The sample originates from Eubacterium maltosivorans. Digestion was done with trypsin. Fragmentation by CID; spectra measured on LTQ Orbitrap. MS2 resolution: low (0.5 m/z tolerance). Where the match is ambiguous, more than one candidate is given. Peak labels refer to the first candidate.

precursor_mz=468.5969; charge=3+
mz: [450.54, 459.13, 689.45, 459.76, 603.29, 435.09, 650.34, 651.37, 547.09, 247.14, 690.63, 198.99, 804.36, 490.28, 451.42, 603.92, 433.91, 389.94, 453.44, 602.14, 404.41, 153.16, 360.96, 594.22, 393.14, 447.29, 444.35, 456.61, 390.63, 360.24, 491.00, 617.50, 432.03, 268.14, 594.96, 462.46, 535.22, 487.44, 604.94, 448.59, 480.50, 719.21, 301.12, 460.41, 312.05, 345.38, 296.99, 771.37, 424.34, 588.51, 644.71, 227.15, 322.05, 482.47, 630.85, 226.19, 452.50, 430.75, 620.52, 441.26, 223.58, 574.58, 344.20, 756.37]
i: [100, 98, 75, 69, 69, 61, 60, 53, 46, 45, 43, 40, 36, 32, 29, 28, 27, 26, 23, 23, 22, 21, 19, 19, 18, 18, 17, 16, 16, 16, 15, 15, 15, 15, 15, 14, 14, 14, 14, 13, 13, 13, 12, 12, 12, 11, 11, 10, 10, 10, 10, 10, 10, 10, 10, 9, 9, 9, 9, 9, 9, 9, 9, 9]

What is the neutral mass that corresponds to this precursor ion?
A neutral mass of 1402.769 Da follows from (m/z − 1.00728) × 3.

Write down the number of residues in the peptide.
The peptide has 14 residues.

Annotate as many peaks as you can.
y9++ 433.91
y10++ +I 490.28
y11++ +I 547.09
y12++ +L 603.29
y13+++ +P 435.09
b2+ +TP 198.99
b3+ +L 312.05
b11++ 535.22

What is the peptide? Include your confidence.
TPLIISGSGDKSTK (99%)

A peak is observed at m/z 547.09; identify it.
Ion: y11++. m/z: 547.09. Corresponds to the last 11 residues (IISGSGDKSTK), charge 2+.

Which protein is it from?
Protein translocase subunit SecA (secA, A0A4P9CCC2), residues 218 to 231.

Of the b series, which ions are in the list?
b2, b3 and b11.

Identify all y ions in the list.
y9, y10, y11, y12 and y13.